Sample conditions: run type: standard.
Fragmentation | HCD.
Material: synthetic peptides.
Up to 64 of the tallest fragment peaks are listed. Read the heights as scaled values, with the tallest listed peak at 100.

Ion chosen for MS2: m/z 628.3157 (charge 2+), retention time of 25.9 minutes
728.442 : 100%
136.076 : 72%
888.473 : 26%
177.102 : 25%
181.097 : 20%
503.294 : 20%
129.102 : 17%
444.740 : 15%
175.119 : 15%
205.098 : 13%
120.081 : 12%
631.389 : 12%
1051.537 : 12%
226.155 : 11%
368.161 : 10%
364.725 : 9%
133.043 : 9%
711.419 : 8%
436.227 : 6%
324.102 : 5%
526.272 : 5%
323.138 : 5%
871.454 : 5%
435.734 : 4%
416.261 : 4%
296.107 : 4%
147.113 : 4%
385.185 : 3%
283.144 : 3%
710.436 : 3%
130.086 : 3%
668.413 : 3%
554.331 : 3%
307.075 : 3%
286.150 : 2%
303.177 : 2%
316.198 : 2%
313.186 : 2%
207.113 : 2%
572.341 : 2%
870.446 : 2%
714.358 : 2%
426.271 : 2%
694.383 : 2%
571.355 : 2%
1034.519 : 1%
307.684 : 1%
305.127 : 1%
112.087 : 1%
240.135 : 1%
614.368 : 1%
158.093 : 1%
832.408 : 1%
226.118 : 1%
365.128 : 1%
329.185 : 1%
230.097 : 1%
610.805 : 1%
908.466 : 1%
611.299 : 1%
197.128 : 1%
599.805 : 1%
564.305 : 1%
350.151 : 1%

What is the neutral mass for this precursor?
Mass (neutral) 1254.617 Da, computed as (m/z − 1.00728) × 2.

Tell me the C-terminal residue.
Arginine, written R.

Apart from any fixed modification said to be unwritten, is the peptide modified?
Reportable modification: yes; carbamidomethylation on C4.

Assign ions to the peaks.
175.119 → y1
303.177 → y2
416.261 → y3
503.294 → y4
631.389 → y5
316.198 → y5++
728.442 → y6
364.725 → y6++
888.473 → y7
444.740 → y7++
1051.537 → y8
526.272 → y8++
599.805 → y9++
205.098 → b2
368.161 → b3
158.093 → y1-NH3
286.150 → y2-NH3
614.368 → y5-NH3
307.684 → y5-NH3++
710.436 → y6-H2O
711.419 → y6-NH3
871.454 → y7-NH3
435.734 → y7-H2O++
436.227 → y7-NH3++
1034.519 → y8-NH3
350.151 → b3-H2O
177.102 → a2
226.155 → internal PK
296.107 → internal YC[Carbamidomethyl]-CO
313.186 → internal PKS
324.102 → internal YC[Carbamidomethyl]
329.185 → internal SLQ
426.271 → internal PKSL
554.331 → internal PKSLQ
112.087 → imm. R-NH3
120.081 → imm. F
133.043 → imm. C(cam)
136.076 → imm. Y

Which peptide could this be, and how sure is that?
GFYC[Carbamidomethyl]PKSLQR 0.99

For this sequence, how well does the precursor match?
Using the theoretical m/z of 628.3162, one obtains an error of -0.9 ppm.

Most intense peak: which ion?
The peak at m/z 728.442 is y6: the last 6 residues (PKSLQR), charge 1+.

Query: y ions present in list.
y1, y2, y3, y4, y5, y6, y7, y8 and y9.

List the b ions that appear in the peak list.
b2 and b3.